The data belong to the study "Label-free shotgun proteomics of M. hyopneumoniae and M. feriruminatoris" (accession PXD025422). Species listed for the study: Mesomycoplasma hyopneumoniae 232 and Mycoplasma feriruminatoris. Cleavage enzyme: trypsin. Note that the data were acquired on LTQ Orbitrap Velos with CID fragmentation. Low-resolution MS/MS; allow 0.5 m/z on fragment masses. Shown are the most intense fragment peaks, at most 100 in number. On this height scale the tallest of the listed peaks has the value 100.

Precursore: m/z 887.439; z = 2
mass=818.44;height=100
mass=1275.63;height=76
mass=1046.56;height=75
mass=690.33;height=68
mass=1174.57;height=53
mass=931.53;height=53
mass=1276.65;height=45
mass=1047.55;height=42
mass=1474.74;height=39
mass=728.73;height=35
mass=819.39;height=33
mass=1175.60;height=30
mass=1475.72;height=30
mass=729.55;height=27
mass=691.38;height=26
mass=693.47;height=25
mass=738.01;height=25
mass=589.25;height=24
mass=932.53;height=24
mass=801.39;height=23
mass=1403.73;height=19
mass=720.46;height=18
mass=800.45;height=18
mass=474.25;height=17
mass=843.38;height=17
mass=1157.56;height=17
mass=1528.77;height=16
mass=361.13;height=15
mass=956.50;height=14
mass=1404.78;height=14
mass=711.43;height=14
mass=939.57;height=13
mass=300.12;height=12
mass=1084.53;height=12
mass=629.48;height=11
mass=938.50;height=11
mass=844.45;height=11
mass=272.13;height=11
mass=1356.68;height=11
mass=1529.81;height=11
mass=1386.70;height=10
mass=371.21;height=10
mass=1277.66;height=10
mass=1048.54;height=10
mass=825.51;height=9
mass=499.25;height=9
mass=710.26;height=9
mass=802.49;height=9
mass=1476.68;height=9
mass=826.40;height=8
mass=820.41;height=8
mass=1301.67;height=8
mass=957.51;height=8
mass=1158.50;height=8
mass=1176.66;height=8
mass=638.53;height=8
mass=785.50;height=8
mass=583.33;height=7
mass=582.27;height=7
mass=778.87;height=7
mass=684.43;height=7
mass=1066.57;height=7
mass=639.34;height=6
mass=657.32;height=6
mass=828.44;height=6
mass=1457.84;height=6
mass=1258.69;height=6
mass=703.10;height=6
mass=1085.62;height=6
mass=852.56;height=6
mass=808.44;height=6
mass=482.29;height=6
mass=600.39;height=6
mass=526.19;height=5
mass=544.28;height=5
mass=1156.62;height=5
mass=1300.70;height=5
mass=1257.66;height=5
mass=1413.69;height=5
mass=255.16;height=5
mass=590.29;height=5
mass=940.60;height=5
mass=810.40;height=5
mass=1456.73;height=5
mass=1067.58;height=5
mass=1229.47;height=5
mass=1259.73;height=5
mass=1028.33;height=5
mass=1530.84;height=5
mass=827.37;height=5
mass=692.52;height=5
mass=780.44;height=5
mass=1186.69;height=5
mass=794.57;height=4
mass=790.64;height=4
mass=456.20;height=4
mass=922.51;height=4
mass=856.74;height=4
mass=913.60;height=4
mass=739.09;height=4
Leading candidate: WLAQTQDIQTDLDAR (almost certain)
Modifications: none | Molecular formula: C76H120N22O27 | Share of listed intensity explained: 79% | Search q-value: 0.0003 | Protein match: DUF31 domain-containing protein (mhp244, Q601F8) | Species: Mesomycoplasma hyopneumoniae | Measured neutral mass: 1772.863 Da
Peak annotations:
| m/z | ion |
|---|---|
| 272.13 | a2 |
| 300.12 | b2 |
| 361.13 | y3 |
| 371.21 | b3 |
| 456.20 | y4-H2O |
| 474.25 | y4 |
| 482.29 | b4-NH3 |
| 499.25 | b4 |
| 582.27 | b5-H2O |
| 583.33 | b5-NH3 |
| 589.25 | y5 |
| 590.29 | y5 13C |
| 600.39 | b5 |
| 629.48 | y11-H2O++ |
| 638.53 | y11++ |
| 690.33 | y6 |
| 691.38 | y6 13C |
| 693.47 | y12-H2O++ |
| 711.43 | b6-NH3 |
| 738.01 | y13++ |
| 794.57 | y14++ |
| 800.45 | y7-H2O |
| 801.39 | y7-NH3 |
| 802.49 | y7-NH3 13C |
| 818.44 | y7 |
| 819.39 | y7 13C |
| 843.38 | b7 |
| 844.45 | b7 13C |
| 931.53 | y8 |
| 932.53 | y8 13C |
| 938.50 | b8-H2O |
| 939.57 | b8-NH3 |
| 940.60 | b8-NH3 13C |
| 956.50 | b8 |
| 957.51 | b8 13C |
| 1046.56 | y9 |
| 1047.55 | y9 13C |
| 1066.57 | b9-H2O |
| 1084.53 | b9 |
| 1085.62 | b9 13C |
| 1156.62 | y10-H2O |
| 1157.56 | y10-NH3 or a10 |
| 1174.57 | y10 |
| 1175.60 | y10 13C |
| 1257.66 | y11-H2O |
| 1258.69 | y11-NH3 |
| 1259.73 | y11-NH3 13C |
| 1275.63 | y11 |
| 1276.65 | y11 13C |
| 1300.70 | b11 |
| 1386.70 | y12-NH3 |
| 1403.73 | y12 |
| 1404.78 | y12 13C |
| 1413.69 | b12 |
| 1456.73 | y13-H2O |
| 1474.74 | y13 |
| 1475.72 | y13 13C |
| 1528.77 | b13 |
| 1529.81 | b13 13C |